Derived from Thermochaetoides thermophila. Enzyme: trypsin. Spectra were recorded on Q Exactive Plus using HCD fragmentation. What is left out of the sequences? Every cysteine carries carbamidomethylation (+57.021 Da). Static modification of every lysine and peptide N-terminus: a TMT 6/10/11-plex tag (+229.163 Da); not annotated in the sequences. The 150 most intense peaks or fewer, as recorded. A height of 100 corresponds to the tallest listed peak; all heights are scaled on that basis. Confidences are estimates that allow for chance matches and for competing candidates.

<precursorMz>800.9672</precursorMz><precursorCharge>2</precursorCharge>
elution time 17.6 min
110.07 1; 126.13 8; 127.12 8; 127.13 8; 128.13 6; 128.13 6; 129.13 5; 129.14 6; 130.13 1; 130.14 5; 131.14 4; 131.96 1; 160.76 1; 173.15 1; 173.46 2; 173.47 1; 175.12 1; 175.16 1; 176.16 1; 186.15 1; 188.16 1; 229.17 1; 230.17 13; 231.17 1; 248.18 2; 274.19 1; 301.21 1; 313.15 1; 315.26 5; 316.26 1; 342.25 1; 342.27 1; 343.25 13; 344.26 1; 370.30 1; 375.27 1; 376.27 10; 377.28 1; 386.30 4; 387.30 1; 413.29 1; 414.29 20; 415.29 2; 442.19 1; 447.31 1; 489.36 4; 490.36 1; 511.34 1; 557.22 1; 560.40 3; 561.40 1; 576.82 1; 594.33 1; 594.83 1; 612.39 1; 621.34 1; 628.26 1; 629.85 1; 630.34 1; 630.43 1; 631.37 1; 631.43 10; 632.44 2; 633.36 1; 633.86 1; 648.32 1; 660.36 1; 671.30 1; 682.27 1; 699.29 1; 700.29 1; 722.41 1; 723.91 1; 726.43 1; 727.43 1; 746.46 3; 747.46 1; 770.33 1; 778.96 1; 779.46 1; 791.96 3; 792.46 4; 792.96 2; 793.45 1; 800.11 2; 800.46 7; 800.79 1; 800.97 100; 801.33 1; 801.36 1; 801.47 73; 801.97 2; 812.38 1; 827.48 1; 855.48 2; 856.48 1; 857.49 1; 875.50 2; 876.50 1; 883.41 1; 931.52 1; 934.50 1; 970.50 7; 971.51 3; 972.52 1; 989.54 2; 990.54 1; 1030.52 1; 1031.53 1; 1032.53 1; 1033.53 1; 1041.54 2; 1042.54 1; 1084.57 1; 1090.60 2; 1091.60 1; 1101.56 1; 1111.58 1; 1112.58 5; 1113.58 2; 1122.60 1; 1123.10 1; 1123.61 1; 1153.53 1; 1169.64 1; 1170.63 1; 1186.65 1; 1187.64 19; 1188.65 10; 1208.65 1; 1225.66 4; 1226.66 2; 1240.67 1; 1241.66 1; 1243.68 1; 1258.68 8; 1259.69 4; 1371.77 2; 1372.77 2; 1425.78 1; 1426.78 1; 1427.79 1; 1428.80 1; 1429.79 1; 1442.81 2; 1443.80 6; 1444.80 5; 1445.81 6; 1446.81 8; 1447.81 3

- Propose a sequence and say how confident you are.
  LAPTNEDAAIK [almost certain]

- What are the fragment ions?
  376.27 y1, 489.36 y2, 560.40 y3, 631.43 y4, 746.46 y5, 875.50 y6, 989.54 y7, 1090.60 y8, 1187.64 y9, 594.33 y9++, 1258.68 y10, 629.85 y10++, 343.25 b1, 414.29 b2, 511.34 b3, 612.39 b4, 726.43 b5, 855.48 b6, 970.50 b7, 1041.54 b8, 1112.58 b9, 1225.66 b10, 1169.64 y9-H2O, 1170.63 y9-NH3, 1240.67 y10-H2O, 1241.66 y10-NH3, 315.26 a1, 386.30 a2, 827.48 a6, 1084.57 a9, 791.96 prec-H2O++, 792.46 prec-NH3++, 800.97 prec++, 313.15 internal PTN, 442.19 internal PTNE, 557.22 internal PTNED, 628.26 internal PTNEDA, 230.17 whole tag, 126.13 reporter ion, 127.12 reporter ion, 127.13 reporter ion, 128.13 reporter ion, 128.13 reporter ion, 129.13 reporter ion, 129.14 reporter ion, 130.13 reporter ion, 130.14 reporter ion, 131.14 reporter ion, 231.17 whole tag 13C, 316.26 a1 13C, 344.26 b1 13C, 377.28 y1 13C, 387.30 a2 13C, 415.29 b2 13C, 490.36 y2 13C, 561.40 y3 13C, 594.83 y9++ 13C, 630.34 y10++ 13C, 632.44 y4 13C, 747.46 y5 13C, 792.96 prec-NH3++ 13C, 793.45 prec-NH3++ 13C2, 801.47 prec++ 13C, 801.97 prec++ 13C2, 856.48 b6 13C, 876.50 y6 13C, 971.51 b7 13C, 990.54 y7 13C, 1042.54 b8 13C, 1091.60 y8 13C, 1113.58 b9 13C, 1188.65 y9 13C, 1226.66 b10 13C, 1259.69 y10 13C

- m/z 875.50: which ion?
  You are looking at y6 at m/z 875.50, which corresponds to the last 6 residues (EDAAIK), charge 1+.

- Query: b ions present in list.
  b1, b2, b3, b4, b5, b6, b7, b8, b9 and b10.

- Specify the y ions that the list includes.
  y1, y2, y3, y4, y5, y6, y7, y8, y9 and y10.

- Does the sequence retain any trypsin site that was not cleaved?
  Zero missed sites.